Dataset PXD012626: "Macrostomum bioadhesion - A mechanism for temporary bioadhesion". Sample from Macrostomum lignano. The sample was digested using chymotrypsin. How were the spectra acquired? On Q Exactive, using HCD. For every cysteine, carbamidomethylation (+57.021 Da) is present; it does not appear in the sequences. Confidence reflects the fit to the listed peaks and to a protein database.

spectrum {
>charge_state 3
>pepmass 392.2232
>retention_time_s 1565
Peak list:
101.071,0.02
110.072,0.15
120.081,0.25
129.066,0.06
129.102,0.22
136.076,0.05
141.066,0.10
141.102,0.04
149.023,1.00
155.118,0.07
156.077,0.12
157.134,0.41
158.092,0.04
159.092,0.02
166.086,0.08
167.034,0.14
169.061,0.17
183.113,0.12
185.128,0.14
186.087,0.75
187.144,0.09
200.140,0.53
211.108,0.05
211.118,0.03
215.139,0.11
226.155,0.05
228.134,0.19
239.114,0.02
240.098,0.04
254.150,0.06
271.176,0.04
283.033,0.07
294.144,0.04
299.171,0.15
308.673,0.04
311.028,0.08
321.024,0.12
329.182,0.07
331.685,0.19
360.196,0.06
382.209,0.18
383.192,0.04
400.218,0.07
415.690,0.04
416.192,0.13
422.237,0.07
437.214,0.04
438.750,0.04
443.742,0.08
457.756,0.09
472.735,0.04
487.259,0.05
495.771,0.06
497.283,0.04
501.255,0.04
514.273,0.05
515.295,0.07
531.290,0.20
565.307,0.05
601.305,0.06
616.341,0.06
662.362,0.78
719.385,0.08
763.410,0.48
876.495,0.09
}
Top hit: LANITPKRDF
Assignment confidence: confident, 99%
Mods: none; Monoisotopic mass: 1173.6506 Da; Error: -2.4 ppm; Share of listed intensity explained: 38%; Precursor neutral mass: 1173.648 Da; Peptide ends: one end was not made by the enzyme; Order not shown by the fragments: R8-D9
Interpreted peaks:
imm(F): 120.081
a2: 157.134
y1: 166.086
b2: 185.128
a3: 271.176
b3: 299.171
int(NIT): 329.182
y5++: 331.685
y6++: 382.209
int(ANIT): 400.218
y3: 437.214
y7++: 438.750
y8-NH3++: 487.259
y8++: 495.771
int(PKRD): 497.283
y9++: 531.290
y4: 565.307
y5: 662.362
y6: 763.410
y7: 876.495